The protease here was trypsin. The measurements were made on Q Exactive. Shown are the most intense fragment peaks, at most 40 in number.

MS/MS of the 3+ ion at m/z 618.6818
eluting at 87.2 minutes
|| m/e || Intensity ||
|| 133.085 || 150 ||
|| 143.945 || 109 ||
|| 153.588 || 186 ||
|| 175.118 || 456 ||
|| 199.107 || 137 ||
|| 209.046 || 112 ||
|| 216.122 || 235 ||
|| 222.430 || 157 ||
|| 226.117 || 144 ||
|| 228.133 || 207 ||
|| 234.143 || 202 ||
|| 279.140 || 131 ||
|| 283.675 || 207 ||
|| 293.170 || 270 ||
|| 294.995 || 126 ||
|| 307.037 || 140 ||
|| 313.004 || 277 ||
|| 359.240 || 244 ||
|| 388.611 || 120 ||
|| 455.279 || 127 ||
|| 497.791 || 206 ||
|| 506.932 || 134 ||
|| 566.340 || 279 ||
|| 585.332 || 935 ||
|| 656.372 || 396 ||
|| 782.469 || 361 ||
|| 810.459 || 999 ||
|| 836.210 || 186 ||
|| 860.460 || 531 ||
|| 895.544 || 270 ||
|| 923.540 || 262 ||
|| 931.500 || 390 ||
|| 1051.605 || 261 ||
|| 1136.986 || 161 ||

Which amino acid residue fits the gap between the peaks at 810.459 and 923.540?
A gap of 113.081 fits leucine or isoleucine (L/I), residue mass 113.084.

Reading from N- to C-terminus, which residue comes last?
R (arginine).

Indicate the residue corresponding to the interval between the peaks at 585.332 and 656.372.
Difference 71.040, in line with alanine (A) (residue mass 71.037).

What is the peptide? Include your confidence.
RPQLAPFLAGFAPEALR [0.99]

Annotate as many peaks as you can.
y1 +R (175.118); y3 +AL (359.240); y5 +PE (585.332); y5^2 (293.170); y6 +A (656.372); y8 +GF (860.460); y9 +A (931.500); b5 (566.340); b5^2 (283.675); b7 +PF (810.459); b8 +L (923.540); b9^2 +A (497.791); b10 +G (1051.605); a7 (782.469); a8 (895.544); internal PQ (226.117)

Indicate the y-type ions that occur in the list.
y1, y3, y5, y6, y8 and y9.